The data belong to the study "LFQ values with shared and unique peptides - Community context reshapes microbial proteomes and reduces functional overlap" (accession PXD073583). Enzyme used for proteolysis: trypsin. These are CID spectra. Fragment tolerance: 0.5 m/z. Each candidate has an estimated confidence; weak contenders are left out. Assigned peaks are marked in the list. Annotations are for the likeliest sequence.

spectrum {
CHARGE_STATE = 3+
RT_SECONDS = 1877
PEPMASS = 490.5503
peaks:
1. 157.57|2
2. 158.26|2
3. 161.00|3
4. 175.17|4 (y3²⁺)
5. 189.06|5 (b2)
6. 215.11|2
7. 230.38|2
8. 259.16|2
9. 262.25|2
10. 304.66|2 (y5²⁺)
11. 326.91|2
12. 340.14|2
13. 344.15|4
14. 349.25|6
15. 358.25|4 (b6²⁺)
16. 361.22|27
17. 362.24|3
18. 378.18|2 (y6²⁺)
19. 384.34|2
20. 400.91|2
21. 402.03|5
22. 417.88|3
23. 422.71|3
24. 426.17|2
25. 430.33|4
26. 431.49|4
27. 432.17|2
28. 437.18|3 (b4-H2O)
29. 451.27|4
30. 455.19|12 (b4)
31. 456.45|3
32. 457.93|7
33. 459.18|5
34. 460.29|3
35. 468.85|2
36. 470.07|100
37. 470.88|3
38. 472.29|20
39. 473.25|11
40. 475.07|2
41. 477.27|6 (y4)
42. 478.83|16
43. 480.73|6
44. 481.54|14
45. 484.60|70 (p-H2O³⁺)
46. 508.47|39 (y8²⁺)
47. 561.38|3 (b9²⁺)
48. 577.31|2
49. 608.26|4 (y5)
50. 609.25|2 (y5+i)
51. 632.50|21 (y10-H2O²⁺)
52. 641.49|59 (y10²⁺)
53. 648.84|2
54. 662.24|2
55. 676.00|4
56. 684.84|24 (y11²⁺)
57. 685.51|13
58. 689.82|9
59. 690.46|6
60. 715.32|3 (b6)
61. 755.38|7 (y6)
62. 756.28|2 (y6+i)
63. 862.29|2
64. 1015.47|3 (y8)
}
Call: TSEHPYFMQSDK - very high
Calculated monoisotopic mass: 1468.6293 Da; Matched intensity: 46%; Bonds covered: 7 of 11; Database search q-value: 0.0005; Protein match: DUF3160 domain-containing protein (SAMN02745229_03167, A0A1M6BJ46); Protein's organism: Butyrivibrio fibrisolvens; Neutral mass: 1468.629 Da; Stretches of unproven order: E3-H4, P5-Y6, S10-K12